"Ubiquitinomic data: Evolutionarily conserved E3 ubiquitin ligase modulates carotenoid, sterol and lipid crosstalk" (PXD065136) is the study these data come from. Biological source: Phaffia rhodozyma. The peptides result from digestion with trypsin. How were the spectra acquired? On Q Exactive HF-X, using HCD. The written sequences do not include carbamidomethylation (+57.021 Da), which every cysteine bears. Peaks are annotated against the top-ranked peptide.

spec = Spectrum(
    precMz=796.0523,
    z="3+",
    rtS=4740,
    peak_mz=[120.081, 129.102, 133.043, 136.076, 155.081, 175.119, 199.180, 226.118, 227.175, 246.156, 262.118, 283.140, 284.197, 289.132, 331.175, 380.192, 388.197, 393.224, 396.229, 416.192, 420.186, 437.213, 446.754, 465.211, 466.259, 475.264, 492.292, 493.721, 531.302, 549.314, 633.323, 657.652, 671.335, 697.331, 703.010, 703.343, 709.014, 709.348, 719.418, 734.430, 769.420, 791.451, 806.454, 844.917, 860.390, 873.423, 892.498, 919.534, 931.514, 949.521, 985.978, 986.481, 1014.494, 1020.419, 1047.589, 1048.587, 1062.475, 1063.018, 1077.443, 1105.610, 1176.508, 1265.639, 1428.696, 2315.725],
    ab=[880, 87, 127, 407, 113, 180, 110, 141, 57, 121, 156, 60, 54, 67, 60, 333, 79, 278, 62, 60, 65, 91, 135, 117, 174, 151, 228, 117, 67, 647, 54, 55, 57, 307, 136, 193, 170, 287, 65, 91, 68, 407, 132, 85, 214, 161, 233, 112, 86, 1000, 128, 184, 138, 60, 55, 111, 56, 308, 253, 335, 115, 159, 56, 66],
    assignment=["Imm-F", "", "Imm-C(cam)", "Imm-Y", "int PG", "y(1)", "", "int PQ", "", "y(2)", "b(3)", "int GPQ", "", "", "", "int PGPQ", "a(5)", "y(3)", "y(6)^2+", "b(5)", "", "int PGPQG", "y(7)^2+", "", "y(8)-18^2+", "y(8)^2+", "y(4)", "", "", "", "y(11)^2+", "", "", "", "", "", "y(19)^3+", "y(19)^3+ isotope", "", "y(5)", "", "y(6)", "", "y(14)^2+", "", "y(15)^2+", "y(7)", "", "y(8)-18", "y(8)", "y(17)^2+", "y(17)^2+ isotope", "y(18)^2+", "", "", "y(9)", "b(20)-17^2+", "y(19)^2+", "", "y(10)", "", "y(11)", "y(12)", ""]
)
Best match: GGFPGPQGPYYCGVGTGK(gg)VFAR
Probability correct: 0.99
Alternatives: n/a
Modifications: a diglycine remnant of ubiquitin on K18
Formula: C108H156N30O30S
Calculated mass: 2385.1324 Da
Mass error: +1.1 ppm
Intensity explained: 70%
Protein match: Glutamine synthetase (A0A0F7SH52)
Protein positions: 154-175
Species: Phaffia rhodozyma
Precursor neutral mass: 2385.135 Da
Order not shown by the fragments: G1-F3, P6-Q7, P9-Y10